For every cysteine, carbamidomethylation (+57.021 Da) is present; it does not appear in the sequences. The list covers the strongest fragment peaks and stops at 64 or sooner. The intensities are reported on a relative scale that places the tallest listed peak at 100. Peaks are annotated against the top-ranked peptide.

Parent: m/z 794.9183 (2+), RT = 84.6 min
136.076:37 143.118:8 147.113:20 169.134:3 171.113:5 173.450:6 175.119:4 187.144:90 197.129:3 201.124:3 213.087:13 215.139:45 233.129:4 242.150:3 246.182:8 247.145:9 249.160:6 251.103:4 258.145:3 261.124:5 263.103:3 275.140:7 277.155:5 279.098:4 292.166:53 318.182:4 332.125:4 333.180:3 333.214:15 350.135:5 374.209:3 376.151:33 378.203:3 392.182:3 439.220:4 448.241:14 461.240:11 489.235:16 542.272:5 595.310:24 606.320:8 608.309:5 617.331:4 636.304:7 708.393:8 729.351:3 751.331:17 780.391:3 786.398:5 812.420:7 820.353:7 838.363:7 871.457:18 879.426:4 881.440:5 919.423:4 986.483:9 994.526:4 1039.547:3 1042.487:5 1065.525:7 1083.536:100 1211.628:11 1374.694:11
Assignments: 147.113 is y1 | 246.182 is y2 | 333.214 is y3 | 448.241 is y4 | 595.310 is y5 | 708.393 is y6 | 871.457 is y7 | 986.483 is y8 | 1083.536 is y9 | 542.272 is y9²⁺ | 1211.628 is y10 | 606.320 is y10²⁺ | 1374.694 is y11 | 215.139 is b2 | 378.203 is b3 | 881.440 is b7 | 994.526 is b8 | 1065.525 is y9-H2O | 197.129 is b2-H2O | 187.144 is a2 | 786.398 is parent-NH3²⁺ | 213.087 is internal-PD | 249.160 is internal-IY-CO | 251.103 is internal-DY-CO | 263.103 is internal-FD | 277.155 is internal-IY | 279.098 is internal-DY | 292.166 is internal-YK | 332.125 is internal-FDS-H2O | 350.135 is internal-FDS | 376.151 is internal-PDY | 392.182 is internal-DYI | 489.235 is internal-PDYI | 636.304 is internal-PDYIF | 751.331 is internal-PDYIFD | 136.076 is imm. Y
Sequence: TIYKPDYIFDSVK
Estimated confidence: near certain, 99%
Runners-up: none
Mods: none
Bond coverage: 11 of 12
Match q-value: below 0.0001
Measured neutral mass: 1587.822 Da
Order not fixed by the main ion series: T1-I2

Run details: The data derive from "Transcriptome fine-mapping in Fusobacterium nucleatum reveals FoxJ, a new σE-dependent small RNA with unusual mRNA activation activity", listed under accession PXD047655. Organism: Fusobacterium nucleatum subsp. nucleatum ATCC 23726. Recorded for this sample: strain: ATCC 23726; material: cells; genome: NZ_CP028109.1. Peptides were generated by digestion with trypsin. Fragmentation was carried out by HCD, with Orbitrap Fusion as the instrument.